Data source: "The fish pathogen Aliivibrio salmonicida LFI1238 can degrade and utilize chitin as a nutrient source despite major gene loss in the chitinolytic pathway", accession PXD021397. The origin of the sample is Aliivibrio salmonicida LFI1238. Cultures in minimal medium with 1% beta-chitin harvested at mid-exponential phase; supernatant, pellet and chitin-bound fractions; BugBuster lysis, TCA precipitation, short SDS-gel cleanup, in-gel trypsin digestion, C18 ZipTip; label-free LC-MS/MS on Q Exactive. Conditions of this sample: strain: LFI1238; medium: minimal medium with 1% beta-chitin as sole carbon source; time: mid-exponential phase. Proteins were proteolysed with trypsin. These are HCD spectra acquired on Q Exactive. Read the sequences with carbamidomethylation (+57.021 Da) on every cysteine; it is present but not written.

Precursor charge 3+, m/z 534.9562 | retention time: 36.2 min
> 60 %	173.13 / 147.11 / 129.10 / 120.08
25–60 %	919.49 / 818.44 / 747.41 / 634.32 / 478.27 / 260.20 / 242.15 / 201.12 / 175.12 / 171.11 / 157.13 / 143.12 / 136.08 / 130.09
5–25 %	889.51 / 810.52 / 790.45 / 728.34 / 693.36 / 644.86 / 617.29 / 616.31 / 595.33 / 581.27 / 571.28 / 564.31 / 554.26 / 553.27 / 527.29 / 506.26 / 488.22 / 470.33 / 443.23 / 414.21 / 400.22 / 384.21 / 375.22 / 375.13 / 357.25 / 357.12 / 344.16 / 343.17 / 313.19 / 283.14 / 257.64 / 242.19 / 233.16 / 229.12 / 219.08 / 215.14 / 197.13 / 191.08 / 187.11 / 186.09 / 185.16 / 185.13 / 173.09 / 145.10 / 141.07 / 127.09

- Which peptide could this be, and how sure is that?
  VAGTNAGITALQMDIK (confident, 99%)

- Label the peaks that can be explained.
  y1 147.11
y2 260.20
y3 375.22
y4 506.26
y5 634.32
y6 747.41
y7 818.44
y8 919.49
b2 171.11
b5 443.23
b7 571.28
y1-H2O 129.10
y1-NH3 130.09
y2-H2O 242.19
y5-H2O 616.31
y5-NH3 617.29
b7-H2O 553.27
b7-NH3 554.26
a2 143.12
AGI internal 242.15
ALQ internal 313.19
AGTN internal 344.16
QMD internal 375.13
LQMD internal 488.22

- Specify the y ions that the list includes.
  y1, y2, y3, y4, y5, y6, y7 and y8.

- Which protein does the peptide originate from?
  Polyribonucleotide nucleotidyltransferase (pnp, B6ENE6), residues 496 to 511.